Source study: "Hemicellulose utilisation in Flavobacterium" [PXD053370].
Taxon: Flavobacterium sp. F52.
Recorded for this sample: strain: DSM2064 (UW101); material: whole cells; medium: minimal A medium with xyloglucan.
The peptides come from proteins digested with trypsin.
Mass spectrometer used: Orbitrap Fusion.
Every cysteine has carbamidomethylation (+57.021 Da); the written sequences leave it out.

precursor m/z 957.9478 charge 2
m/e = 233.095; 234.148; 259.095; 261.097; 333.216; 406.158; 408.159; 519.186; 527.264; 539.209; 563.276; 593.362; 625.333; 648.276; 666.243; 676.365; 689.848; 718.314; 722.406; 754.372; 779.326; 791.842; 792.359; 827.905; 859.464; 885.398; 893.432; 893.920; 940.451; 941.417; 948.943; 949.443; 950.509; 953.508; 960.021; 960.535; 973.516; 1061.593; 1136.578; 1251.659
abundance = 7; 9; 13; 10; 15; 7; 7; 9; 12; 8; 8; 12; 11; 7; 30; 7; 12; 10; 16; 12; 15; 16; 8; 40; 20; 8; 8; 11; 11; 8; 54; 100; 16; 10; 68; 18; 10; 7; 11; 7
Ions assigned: a2 at 233.095; y2 at 234.148; y3 at 333.216; internal FEE at 406.158; b3 at 408.159; b4-H2O at 519.186; internal HELF at 527.264; y5 at 593.362; y10(2+) at 625.333; b5 at 666.243; y11(2+) at 689.848; b11(2+) at 718.314; y6 at 722.406; y12(2+) at 754.372; b6 at 779.326; b12(2+) at 791.842; y13(2+) at 827.905; y7 at 859.464; y14(2+) at 893.432; parent-H2O(2+) at 948.943; parent-NH3(2+) at 949.443; y8 at 973.516; y9 at 1136.578
ID: EMFEELYNHELFVSK, probability 99%
Elemental formula: C88H127N19O27S | Theoretical neutral mass: 1913.8870 Da | Share of listed intensity explained: 66% | Bond coverage: 13 of 14 | Protein: Ferritin (ftnA_1, A0A1G5C9Q7) | Residues: 85-99